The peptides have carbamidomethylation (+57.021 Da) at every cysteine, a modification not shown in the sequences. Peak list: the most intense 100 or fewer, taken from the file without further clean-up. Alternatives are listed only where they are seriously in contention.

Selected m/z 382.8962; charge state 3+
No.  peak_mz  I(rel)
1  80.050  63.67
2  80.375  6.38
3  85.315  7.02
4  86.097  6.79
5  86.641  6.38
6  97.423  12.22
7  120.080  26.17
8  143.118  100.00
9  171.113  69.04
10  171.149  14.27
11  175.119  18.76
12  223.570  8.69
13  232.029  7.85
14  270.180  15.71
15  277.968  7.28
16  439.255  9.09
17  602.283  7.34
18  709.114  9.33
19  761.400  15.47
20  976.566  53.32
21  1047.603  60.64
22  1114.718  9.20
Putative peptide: VAVVAFTQRR
Assignment confidence: high, 90%
Modifications: none
Formula: C51H87N17O13
Calculated monoisotopic mass: 1145.6669 Da
Mass error: -0.1 ppm
Matched intensity: 69%
From protein: 30S ribosomal protein S3ae (rps3ae, A0A060HH27)
Organism: Nitrososphaera viennensis
Assigned peaks: [(120.080, "imm. F"), (143.118, "a2"), (171.113, "b2"), (175.119, "y1"), (270.180, "b3"), (439.255, "y7^2"), (761.400, "y6-NH3"), (976.566, "y8"), (1047.603, "y9")]

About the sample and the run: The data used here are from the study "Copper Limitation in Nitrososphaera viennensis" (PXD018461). Sample species: Nitrososphaera viennensis EN76. Recorded for this sample: strain: EN76; material: cells; treatment: copper limitation (TETA chelator); time: 13 days; extract: TRIzol protein extract. Peptides were generated by digestion with trypsin. Spectra from Q Exactive Plus. Where isotope peaks gave a fragment's charge, it was converted to its singly charged m/z.